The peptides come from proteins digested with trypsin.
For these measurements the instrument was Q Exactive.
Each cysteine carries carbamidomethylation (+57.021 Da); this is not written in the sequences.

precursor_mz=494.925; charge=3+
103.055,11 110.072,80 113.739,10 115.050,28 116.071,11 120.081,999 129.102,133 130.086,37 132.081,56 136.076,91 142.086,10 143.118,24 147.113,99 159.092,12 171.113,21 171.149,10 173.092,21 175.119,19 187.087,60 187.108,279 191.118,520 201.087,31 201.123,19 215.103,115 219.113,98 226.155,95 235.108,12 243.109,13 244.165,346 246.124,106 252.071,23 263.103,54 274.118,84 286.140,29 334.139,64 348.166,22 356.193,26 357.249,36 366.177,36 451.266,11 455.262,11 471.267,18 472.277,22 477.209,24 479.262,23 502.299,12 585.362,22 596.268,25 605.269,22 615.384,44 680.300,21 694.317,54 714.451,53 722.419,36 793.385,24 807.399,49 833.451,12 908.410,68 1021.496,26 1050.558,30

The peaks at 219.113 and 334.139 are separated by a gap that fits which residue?
The distance between the peaks is 115.026, which fits the residue mass of aspartate (D), 115.027.

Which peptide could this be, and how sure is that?
  AFDVAEQHLDIPK (0.99)

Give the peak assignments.
110.072 (immonium H); 120.081 (immonium F); 129.102 (y1-H2O+); 130.086 (y1-NH3+); 143.118 (int VA-CO); 147.113 (y1+); 171.113 (int VA); 173.092 (int AE-CO); 187.108 (int DV-CO); 191.118 (a2+); 201.087 (int AE); 215.103 (int DV); 219.113 (b2+); 226.155 (y2-H2O+); 235.108 (int FD-CO); 244.165 (y2+); 263.103 (int FD); 286.140 (int DVA); 334.139 (b3+); 357.249 (y3+); 366.177 (int HLD); 472.277 (y4+); 479.262 (int HLDI); 585.362 (y5+); 722.419 (y6+); 833.451 (y7-NH3+); 1050.558 (y9+)

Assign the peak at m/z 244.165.
Identity of m/z 244.165: y2+ - the last 2 residues (PK), charge 1+.